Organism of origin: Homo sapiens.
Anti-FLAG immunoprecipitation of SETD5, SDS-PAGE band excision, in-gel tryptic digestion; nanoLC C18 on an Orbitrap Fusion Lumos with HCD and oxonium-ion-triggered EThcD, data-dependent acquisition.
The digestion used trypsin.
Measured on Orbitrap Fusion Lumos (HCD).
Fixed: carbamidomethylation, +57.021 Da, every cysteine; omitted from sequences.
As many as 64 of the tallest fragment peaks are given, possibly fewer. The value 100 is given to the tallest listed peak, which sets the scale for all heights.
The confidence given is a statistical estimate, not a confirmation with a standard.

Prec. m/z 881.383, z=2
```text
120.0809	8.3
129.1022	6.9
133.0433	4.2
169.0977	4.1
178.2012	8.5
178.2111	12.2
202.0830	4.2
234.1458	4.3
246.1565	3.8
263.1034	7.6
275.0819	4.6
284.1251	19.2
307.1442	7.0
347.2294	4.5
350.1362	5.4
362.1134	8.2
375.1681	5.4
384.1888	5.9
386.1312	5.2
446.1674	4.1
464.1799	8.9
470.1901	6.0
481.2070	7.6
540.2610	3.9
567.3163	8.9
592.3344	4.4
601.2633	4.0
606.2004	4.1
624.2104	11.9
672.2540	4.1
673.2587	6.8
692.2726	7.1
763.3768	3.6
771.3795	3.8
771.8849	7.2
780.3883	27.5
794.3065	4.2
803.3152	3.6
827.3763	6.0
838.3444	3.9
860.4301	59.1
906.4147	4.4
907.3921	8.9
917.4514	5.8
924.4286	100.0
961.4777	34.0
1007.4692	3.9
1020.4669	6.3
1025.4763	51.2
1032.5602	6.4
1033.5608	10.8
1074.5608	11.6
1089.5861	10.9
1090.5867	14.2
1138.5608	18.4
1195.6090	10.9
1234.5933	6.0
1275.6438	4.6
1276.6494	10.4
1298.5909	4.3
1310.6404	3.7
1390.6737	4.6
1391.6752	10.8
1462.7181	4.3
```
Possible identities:
1. FDSNCITPGTEFM[Oxidation]AR, 99%
Chemical formula: C74H112N20O26S2
Cleavages seen: 9 of 14
Observed mass: 1760.751 Da
Residues whose order the peaks leave open: F1-D2, G9-E11, F12-M13, A14-R15
Matched peaks:
* 120.0809 = F immonium
* 133.0433 = C(cam) immonium
* 246.1565 = y2
* 263.1034 = b2
* 350.1362 = b3
* 362.1134 = int. SNC
* 375.1681 = int. CIT
* 446.1674 = b4-H2O
* 464.1799 = b4
* 540.2610 = y4
* 606.2004 = b5-H2O
* 624.2104 = b5
* 763.3768 = y7-CH4SO
* 827.3763 = y7
* 838.3444 = b7
* 860.4301 = y8-CH4SO
* 906.4147 = y8-H2O
* 924.4286 = y8
* 961.4777 = y9-CH4SO
* 1007.4692 = y9-H2O
* 1025.4763 = y9
* 1074.5608 = y10-CH4SO
* 1138.5608 = y10
* 1234.5933 = y11-CH4SO
* 1298.5909 = y11